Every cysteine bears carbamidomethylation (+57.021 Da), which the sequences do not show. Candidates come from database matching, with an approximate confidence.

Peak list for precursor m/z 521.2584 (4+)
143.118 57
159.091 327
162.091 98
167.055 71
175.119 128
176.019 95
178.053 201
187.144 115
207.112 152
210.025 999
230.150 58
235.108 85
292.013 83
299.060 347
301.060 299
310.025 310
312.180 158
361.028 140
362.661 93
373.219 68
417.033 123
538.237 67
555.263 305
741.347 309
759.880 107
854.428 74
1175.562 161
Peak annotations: 159.091 imm. W | 741.347 y5 | 555.263 y4 | 1175.562 y9 | 312.180 y2 | 207.112 a2 | 175.119 y1 | 759.880 y12^2 | 362.661 y5-NH3^2 | 235.108 b2 | 854.428 y6 | 538.237 y4-NH3
Matches:
1. FSDTINTKGYTLWNEHR [confident]
PTMs: none
Theoretical neutral mass: 2080.9967 Da
Error: +3.8 ppm
Bond coverage: 8 of 16
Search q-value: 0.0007

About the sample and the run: The study's record names Leishmania tarentolae and Trypanosoma cruzi cruzi. The digesting enzyme was trypsin. Mass spectrometer used: Q Exactive.